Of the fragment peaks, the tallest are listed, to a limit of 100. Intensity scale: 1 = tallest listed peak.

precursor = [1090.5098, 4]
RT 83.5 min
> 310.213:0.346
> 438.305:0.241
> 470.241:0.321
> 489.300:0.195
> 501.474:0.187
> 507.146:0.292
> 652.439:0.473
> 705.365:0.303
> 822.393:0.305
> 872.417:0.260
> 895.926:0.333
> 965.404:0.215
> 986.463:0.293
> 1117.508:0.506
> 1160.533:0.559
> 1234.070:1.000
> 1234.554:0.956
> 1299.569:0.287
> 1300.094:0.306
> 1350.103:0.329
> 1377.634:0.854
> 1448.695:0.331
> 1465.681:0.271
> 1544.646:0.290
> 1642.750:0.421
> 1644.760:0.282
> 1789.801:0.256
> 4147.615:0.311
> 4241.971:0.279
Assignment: LTKPIVC[+57.0215]WC[+57.0215]IGTC[+57.0215]ATMFSSEVQFGHAGAC[+57.0215]ANQASETAVAK
Probability correct: 90%
PTMs: carbamidomethylation on C7, carbamidomethylation on C9, carbamidomethylation on C13 and carbamidomethylation on C29
Elemental formula: C186H292N52O59S5
Error: +1.2 ppm
Backbone bonds with an ion: 12 of 39
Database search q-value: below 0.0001
Taxon: Homo sapiens
Stretches of unproven order: L1-V6, C7-I10, G11-A14, S18-Q22, G24-H25, G27-A33, S34-E35, T36-K40
Fragment matches: {"1234.070": "y24 2+", "1377.634": "y14", "1160.533": "y23 2+", "652.439": "b6", "1642.750": "y17", "310.213": "int(PIV)", "1448.695": "y15", "1350.103": "y26 2+", "470.241": "int(PIVC[+57.0215])", "822.393": "b14-NH3 2+", "705.365": "y7", "507.146": "int(C[+57.0215]WC[+57.0215])", "1544.646": "y30 2+", "1299.569": "y25 2+", "872.417": "b15-H2O 2+", "1789.801": "y18", "438.305": "int(KPIV)", "489.300": "y5"}

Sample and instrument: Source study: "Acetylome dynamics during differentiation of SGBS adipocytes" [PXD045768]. The material is from Homo sapiens. Sample conditions: strain: SGBS; material: differentiating adipocytes (cells); treatment: adipogenic differentiation; extract: acetyl-lysine immunoaffinity enriched peptides. Digestion protease: trypsin. Which instrument? Q Exactive HF.